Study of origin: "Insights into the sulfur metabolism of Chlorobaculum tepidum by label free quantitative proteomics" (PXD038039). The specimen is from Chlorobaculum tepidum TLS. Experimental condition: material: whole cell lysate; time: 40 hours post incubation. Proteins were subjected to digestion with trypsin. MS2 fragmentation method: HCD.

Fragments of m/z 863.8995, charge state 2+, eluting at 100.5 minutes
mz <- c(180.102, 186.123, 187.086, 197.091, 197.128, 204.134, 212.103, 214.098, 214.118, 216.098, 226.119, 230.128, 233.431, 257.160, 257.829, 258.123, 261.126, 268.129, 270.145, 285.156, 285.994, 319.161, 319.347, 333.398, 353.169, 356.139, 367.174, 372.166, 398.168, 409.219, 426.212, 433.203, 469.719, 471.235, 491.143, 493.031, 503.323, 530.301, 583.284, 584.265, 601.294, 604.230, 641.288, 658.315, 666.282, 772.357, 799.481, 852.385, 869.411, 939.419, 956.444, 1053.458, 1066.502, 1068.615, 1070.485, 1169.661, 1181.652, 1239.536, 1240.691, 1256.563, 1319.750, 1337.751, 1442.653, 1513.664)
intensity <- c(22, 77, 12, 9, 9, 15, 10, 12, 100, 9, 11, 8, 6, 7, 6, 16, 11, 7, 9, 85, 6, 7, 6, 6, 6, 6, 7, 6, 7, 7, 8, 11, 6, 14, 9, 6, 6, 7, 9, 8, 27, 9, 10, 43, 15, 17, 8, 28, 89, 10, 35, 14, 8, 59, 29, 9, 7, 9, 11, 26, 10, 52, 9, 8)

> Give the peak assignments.
214.118 (b2); 869.411 (y9); 285.156 (b3); 186.123 (a2); 658.315 (y7); 956.444 (y10); 1070.485 (y11); 852.385 (y9-NH3); 601.294 (y6); 1256.563 (y12); 772.357 (y8); 258.123 (AW internal); 204.134 (y2); 1053.458 (y11-NH3); 471.235 (b4); 433.203 (y4); 226.119 (GPA internal); 939.419 (y10-NH3); 641.288 (y7-NH3); 212.103 (PN internal); 583.284 (y6-H2O); 197.091 (b2-NH3); 1239.536 (y12-NH3); 1442.653 (y13); 230.128 (AW-CO internal); 584.265 (y6-NH3); 268.129 (b3-NH3); 398.168 (PAND internal); 257.160 (a3); 319.161 (y3); 469.719 (y10-H2O^2)

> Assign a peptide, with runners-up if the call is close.
NVAWWNSPNGPANDGK
Confidence in the match: 0.99